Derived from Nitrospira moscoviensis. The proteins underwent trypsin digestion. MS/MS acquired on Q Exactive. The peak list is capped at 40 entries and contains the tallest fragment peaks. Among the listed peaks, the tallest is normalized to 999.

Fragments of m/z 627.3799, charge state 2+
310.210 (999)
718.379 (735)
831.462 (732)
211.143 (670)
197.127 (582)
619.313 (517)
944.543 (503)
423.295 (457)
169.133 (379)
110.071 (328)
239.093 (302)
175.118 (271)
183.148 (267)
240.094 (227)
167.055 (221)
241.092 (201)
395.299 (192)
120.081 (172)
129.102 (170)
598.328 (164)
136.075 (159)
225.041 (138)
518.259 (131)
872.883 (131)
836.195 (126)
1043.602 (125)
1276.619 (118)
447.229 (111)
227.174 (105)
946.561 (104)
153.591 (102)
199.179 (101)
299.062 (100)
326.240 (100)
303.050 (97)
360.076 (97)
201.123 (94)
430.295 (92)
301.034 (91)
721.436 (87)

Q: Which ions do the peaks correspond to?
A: 175.118 (y1 +R), 447.229 (y5), 518.259 (y6 +A), 619.313 (y7 +T), 718.379 (y8 +V), 831.462 (y9 +L), 944.543 (y10 +I), 1043.602 (y11 +V), 211.143 (b2 +LP), 310.210 (b3 +V), 423.295 (b4 +I), 183.148 (a2), 395.299 (a4), 169.133 (int PV-28), 197.127 (int PV), 199.179 (int IL-28), 201.123 (int VT), 227.174 (int IL), 326.240 (int VIL)

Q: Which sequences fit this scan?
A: {"LPVILVTASGGAR": 0.99}

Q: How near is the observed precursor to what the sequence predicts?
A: Compared with the calculated m/z (627.3824), the error amounts to -4.0 ppm.

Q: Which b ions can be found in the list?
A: b2, b3 and b4.

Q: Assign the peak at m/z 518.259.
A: The signal at m/z 518.259 is annotated y6: the last 6 residues (ASGGAR), charge 1+.

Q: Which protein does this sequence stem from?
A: Acetyl-coenzyme A carboxylase carboxyl transferase subunit beta (accD, A0A0K2GA92), residues 155 to 167.